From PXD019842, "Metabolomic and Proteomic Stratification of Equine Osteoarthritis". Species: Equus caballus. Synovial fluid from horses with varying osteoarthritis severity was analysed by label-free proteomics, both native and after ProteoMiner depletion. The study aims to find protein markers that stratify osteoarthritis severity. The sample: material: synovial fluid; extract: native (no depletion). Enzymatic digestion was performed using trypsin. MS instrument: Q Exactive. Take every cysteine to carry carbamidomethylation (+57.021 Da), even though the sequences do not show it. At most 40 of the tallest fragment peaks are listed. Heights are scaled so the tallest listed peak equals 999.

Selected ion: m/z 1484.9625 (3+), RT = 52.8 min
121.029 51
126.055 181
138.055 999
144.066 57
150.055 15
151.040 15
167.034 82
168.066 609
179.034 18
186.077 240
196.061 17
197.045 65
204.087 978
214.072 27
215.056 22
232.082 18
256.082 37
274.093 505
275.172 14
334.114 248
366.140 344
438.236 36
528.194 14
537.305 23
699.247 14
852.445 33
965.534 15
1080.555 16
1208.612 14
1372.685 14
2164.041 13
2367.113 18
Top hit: SITFNETYQDISEVVYGAK carrying about 2288 Da of N-glycan of unsettled composition, taking the precursor as the M+1 isotope peak
ID confidence: highly likely
Fragment ions: 138.055 = HexNAc fragment, 144.066 = HexNAc fragment, 168.066 = HexNAc-2H2O, 186.077 = HexNAc-H2O, 204.087 = HexNAc, 274.093 = NeuAc-H2O, 275.172 = y(3), 366.140 = HexHexNAc, 438.236 = y(4), 528.194 = Hex2HexNAc, 537.305 = y(5), 852.445 = y(8), 965.534 = y(9), 1080.555 = y(10), 1208.612 = y(11), 2164.041 = Y0, 2367.113 = Y1